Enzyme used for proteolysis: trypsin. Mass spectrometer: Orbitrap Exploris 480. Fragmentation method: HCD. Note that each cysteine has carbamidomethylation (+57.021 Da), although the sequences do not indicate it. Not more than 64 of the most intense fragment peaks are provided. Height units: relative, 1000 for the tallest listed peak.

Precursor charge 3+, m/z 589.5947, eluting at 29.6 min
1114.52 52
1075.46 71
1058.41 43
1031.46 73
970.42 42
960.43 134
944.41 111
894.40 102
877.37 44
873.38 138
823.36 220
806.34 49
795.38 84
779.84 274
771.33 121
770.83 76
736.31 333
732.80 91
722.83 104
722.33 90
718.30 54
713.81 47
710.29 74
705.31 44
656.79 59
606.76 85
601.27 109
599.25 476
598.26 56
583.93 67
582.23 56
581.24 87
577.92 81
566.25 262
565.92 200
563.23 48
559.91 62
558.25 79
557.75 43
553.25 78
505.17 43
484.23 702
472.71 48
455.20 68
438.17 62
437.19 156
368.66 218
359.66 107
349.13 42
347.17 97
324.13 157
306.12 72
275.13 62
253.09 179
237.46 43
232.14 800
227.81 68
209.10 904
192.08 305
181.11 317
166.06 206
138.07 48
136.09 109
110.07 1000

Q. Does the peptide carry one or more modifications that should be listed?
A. Yes. Reportable: deamidation on N12.

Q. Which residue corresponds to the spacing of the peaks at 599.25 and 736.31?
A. Observed 137.06, residue mass 137.06, matched to histidine (H).

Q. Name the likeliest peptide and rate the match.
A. AHDNQSGLAHHN[+0.9840]HDGR, probability 0.98

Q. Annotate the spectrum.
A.
232.14 y2
347.17 y3
484.23 y4
599.25 y5
736.31 y6
368.66 y6++
873.38 y7
437.19 y7++
944.41 y8
472.71 y8++
1114.52 y10
557.75 y10++
601.27 y11++
722.33 y13++
779.84 y14++
565.92 y15+++
209.10 b2
324.13 b3
438.17 b4
710.29 b7
823.36 b8
894.40 b9
1031.46 b10
581.24 y5-H2O
582.23 y5-NH3
718.30 y6-H2O
359.66 y6-H2O++
656.79 y12-NH3++
713.81 y13-NH3++
770.83 y14-H2O++
771.33 y14-NH3++
306.12 b3-H2O
806.34 b8-NH3
877.37 b9-NH3
181.11 a2
795.38 a8
253.09 int(HD)
275.13 int(HH)
505.17 int(HN[+0.9840]HD)
110.07 imm. H
566.25 y15+++ 13C
722.83 y13++ 13C